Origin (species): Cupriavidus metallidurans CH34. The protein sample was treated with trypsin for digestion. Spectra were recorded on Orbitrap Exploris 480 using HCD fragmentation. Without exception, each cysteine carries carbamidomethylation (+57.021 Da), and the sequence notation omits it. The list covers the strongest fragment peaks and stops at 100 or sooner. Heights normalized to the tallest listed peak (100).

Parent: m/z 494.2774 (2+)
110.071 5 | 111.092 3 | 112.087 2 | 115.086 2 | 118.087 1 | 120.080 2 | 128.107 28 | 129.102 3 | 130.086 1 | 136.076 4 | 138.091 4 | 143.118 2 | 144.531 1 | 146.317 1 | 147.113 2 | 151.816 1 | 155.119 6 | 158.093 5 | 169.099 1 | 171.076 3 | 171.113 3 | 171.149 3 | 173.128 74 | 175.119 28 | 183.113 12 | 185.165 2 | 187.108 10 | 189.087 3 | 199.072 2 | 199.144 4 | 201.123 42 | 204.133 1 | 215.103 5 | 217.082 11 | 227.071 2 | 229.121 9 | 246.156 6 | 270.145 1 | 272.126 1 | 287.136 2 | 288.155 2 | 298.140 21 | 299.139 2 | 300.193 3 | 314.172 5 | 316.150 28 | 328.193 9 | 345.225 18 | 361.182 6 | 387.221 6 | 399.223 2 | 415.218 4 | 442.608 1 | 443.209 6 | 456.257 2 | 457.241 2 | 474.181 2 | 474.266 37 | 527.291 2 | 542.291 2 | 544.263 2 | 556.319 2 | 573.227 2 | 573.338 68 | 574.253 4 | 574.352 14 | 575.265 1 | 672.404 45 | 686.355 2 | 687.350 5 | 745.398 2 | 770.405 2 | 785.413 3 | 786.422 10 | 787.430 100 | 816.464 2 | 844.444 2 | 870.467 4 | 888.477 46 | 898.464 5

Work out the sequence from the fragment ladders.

The 2+ precursor ion, m/z 494.2774, has neutral mass 986.540 Da.

y series read C-terminus first; origin at water plus a proton (19.018):
y1 175.119: +156.101 = R
y2 246.156: +71.037 = A
y3 345.225: +99.069 = V
y4 474.266: +129.041 = E
y5 573.338: +99.072 = V
y6 672.404: +99.066 = V
y7 787.430: +115.026 = D
y8 888.477: +101.047 = T
Beyond the last y ion, up to the whole peptide (MH+): 99.07 = V

The b ladder begins at 1.007 (a proton) and is read from the N-terminus:
b2 201.123: +200.116 = maybe L/I + S, or T + V; order not shown
b3 316.150: +115.027 = D
b4 415.218: +99.068 = V

Record: peptide VTDVVEVAR, matched; mass 986.540 Da, calculated.

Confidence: 0.99
Fragment ions:
175.119,y1
246.156,y2
345.225,y3
474.266,y4
573.338,y5
672.404,y6
787.430,y7
888.477,y8
201.123,b2
316.150,b3
415.218,b4
158.093,y1-NH3
456.257,y4-H2O
457.241,y4-NH3
229.121,y4-NH3²⁺
770.405,y7-NH3
870.467,y8-H2O
183.113,b2-H2O
298.140,b3-H2O
173.128,a2
288.155,a3
387.221,a4
143.118,int VA-CO
171.113,int VA
171.149,int VV-CO
187.108,int DV-CO
189.087,int TD-CO
199.072,int TD-H2O
199.144,int VV
215.103,int DV
217.082,int TD
314.172,int DVV
399.223,int VEVA
112.087,imm. R-NH3